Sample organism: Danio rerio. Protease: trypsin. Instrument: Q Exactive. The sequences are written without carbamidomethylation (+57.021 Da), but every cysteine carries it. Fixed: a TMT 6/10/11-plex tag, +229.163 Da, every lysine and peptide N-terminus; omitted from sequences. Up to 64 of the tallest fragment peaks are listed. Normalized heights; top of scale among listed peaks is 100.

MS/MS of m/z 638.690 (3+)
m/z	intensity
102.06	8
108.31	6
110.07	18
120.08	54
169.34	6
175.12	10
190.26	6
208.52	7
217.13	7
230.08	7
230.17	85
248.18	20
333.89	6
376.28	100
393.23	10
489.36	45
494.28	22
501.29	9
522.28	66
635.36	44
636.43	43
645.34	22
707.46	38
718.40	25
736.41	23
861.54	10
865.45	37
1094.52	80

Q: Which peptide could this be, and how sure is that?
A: YELTENDLAFIK (very strong)

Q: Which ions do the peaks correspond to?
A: y1 +K = 376.28, y2 +I = 489.36, y3 +F = 636.43, y4 +A = 707.46, b1 +Y = 393.23, b2 +E = 522.28, b3 +L = 635.36, b4 +T = 736.41, b5 +E = 865.45, b7 +ND = 1094.52, b4-H2O = 718.40, a2 = 494.28, int. ND = 230.08, E immonium = 102.06, F immonium = 120.08, tag ion = 230.17

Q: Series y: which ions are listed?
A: y1, y2, y3 and y4.

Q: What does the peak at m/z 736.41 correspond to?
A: The peak at m/z 736.41 belongs to b4, i.e. the first 4 residues (YELT), charge 1+.

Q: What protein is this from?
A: Elongation factor 2b (eef2b, Q6P3J5), residues 79 to 90.

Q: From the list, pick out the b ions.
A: b1, b2, b3, b4, b5 and b7.